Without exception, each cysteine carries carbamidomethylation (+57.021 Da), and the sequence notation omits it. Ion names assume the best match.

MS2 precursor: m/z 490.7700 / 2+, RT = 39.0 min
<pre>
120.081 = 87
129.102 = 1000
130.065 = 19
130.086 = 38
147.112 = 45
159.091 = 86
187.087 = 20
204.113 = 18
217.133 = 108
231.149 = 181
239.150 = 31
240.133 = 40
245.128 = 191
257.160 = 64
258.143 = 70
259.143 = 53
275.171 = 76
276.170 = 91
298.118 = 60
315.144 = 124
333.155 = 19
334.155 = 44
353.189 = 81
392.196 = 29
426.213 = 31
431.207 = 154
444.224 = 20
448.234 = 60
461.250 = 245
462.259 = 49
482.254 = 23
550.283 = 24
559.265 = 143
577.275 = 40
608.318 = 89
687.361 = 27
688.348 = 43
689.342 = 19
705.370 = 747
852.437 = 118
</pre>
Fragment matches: {"imm F": 120.081, "y1-H2O": 129.102, "y1-NH3": 130.086, "y1": 147.112, "imm W": 159.091, "internal FP-CO": 217.133, "internal FP": 245.128, "y2-H2O": 257.160, "y2-NH3": 258.143, "b2-NH3": 259.143, "y2": 275.171, "b2": 276.170, "internal WQ": 315.144, "internal FW": 334.155, "y5++": 353.189, "internal FPF": 392.196, "internal PFW": 431.207, "y3-NH3": 444.224, "y3": 461.250, "parent-NH3++": 482.254, "internal PFWQ": 559.265, "y4": 608.318, "b5-NH3": 689.342, "y5": 705.370, "y6": 852.437}
Candidates, best first:
  KFPFWQK, 99%
Theoretical neutral mass: 979.5280 Da
Explained intensity: 85%
Protein: Protein FAM200C (FAM200C, Q8IZ13)
Protein positions: 411-417
Protein's organism: Homo sapiens
Residues whose order the peaks leave open: none

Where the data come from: Derived from Homo sapiens. The protease here was trypsin. Ion dissociation was performed by HCD.